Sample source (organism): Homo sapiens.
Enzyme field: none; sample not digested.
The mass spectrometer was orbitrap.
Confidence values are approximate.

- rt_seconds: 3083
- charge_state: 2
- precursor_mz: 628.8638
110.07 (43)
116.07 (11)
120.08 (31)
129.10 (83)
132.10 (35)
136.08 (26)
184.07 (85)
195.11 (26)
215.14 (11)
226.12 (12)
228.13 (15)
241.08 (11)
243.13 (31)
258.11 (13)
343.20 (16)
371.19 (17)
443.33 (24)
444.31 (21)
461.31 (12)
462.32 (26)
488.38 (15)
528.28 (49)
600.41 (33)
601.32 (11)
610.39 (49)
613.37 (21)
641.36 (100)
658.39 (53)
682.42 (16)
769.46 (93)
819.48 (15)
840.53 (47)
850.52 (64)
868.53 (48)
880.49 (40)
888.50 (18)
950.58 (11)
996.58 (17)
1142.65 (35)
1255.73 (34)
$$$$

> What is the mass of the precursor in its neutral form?
1255.713 Da; that is (m/z − 1.00728) times 2.

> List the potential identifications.
1) RELELKVQEL - very high, 99%

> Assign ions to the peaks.
y1	132.10
b4	528.28
b5	641.36
b6	769.46
b7	868.53
b8	996.58
y2-H2O	243.13
y3-H2O	371.19
b7-H2O	850.52
a5	613.37
a7	840.53

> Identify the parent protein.
Macoilin (MACO1, Q8N5G2), residues 532 to 541.

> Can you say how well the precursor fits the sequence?
Theoretical m/z = 628.8641, thus error = -0.4 ppm.